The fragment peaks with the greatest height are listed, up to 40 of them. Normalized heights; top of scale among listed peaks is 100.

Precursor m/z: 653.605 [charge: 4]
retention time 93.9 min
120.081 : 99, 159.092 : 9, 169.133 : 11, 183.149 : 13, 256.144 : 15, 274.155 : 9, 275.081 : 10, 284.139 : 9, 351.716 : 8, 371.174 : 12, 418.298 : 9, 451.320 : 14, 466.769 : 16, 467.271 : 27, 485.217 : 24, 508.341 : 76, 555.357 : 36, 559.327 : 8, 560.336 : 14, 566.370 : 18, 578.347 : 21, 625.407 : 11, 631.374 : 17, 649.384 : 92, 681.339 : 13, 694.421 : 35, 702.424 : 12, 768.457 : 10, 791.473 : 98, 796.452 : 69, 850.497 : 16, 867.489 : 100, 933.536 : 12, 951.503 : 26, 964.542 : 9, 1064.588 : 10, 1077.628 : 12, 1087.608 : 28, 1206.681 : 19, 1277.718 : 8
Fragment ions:
- b6, 867.489
- Imm-F, 120.081
- y4, 791.473
- b4, 649.384
- y2, 508.341
- b5, 796.452
- y3, 694.421
- y5, 951.503
- internal PIC(cam)N, 485.217
- b3, 578.347
- b4-H2O, 631.374
- internal PW-CO, 256.144
- y1, 451.320
- b3-H2O, 560.336
- internal PIC(cam)NPV, 681.339
- b8, 1077.628
- internal PIC(cam), 371.174
- internal C(cam)N, 275.081
- a5, 768.457
- y6, 1064.588
- internal PW, 284.139
- Imm-W, 159.092
- b7, 964.542
Peptide candidates:
1. (tmtpro)-SVSAFAPIC(cam)NPVLC(cam)PWGK(tmtpro) (prob. 99%)
Modified residues: a TMTpro tag on the N-terminus, carbamidomethylation on C9, carbamidomethylation on C14 and a TMTpro tag on K18
Chemical formula: C107[13C]14H189N25[15N]4O30S2
Calculated monoisotopic mass: 2610.3948 Da
Share of listed intensity explained: 75%
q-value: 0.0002
Source protein: S-formylglutathione hydrolase (Esd, B0BNE5)

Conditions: The sample was obtained from Rattus norvegicus. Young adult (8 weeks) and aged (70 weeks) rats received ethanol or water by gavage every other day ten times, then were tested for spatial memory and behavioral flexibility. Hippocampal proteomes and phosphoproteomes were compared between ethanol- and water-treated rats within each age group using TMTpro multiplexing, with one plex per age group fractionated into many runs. Conditions of this sample: material: hippocampus; time: aged (70 weeks old at start); tmt mix: ethanol gavage and water gavage rats; fraction: 22. The peptides come from proteins digested with trypsin. Measured on Q Exactive HF.